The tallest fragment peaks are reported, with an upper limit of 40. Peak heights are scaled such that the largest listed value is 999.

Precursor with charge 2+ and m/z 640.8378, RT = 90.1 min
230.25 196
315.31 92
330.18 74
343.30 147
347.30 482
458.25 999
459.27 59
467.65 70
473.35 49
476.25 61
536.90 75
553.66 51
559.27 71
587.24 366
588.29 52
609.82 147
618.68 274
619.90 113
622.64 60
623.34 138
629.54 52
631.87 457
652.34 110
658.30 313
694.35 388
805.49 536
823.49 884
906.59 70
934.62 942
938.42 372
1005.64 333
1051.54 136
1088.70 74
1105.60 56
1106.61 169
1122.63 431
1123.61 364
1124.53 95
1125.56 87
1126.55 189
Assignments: 315.31 a1, 330.18 y3-NH3, 343.30 b1, 347.30 y3, 458.25 b2, 476.25 y4, 559.27 a3, 587.24 b3, 588.29 b3 13C, 623.34 y5, 631.87 precursor-H2O²⁺, 658.30 b4, 694.35 y6, 805.49 b5, 823.49 y7, 906.59 a6, 934.62 b6, 938.42 y8, 1005.64 b7, 1088.70 b8-H2O, 1106.61 b8
First choice: [TMT6plex]-LDEAFEATR
Estimated probability: 99%
Other candidates: none
Elemental formula: C53[13C]4H90N13[15N]O19; Precursor error: -0.1 ppm; Bond coverage: 8 of 8; Measured neutral mass: 1279.661 Da; Stretches of unproven order: none

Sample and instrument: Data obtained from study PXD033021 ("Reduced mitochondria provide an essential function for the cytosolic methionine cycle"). The biological material was derived from Paratrimastix pyriformis. Sample details: material: cells; tmt channels: differential centrifugation subcellular fractions (LOPIT). The proteins were cleaved with trypsin. Spectra were recorded on Orbitrap Fusion using CID fragmentation. Fragment tolerance: 0.5 m/z.